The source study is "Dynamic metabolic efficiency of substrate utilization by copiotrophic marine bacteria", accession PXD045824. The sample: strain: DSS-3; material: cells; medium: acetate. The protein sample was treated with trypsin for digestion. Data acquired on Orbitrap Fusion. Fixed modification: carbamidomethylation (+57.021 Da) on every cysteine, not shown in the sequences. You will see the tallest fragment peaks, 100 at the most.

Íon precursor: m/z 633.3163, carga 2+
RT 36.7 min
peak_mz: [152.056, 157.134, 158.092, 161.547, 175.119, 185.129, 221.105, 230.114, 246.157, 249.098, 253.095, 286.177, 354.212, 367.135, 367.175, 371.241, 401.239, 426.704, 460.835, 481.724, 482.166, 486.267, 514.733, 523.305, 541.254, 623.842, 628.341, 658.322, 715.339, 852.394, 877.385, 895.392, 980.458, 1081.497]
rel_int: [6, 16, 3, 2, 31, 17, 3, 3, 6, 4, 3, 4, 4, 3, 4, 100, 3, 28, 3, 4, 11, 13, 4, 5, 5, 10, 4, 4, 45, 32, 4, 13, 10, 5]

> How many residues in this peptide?
The peptide has 12 residues.

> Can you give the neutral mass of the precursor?
1264.618 Da [(m/z − 1.00728) × 2].

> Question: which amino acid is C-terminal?
R, that is, arginine.

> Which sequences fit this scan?
- ALTQHGGDDPVR, 99%

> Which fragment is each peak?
{"a2": 157.134, "y1-NH3": 158.092, "y1": 175.119, "b2": 185.129, "int. TQ": 230.114, "b3": 286.177, "y3-NH3": 354.212, "int. HGGD": 367.135, "int. TQH": 367.175, "y3": 371.241, "y8 2+": 426.704, "y9-H2O 2+": 481.724, "y4": 486.267, "y10 2+": 541.254, "y6": 658.322, "y7": 715.339, "y8": 852.394, "b9-H2O": 877.385, "b9": 895.392, "y9": 980.458, "y10": 1081.497}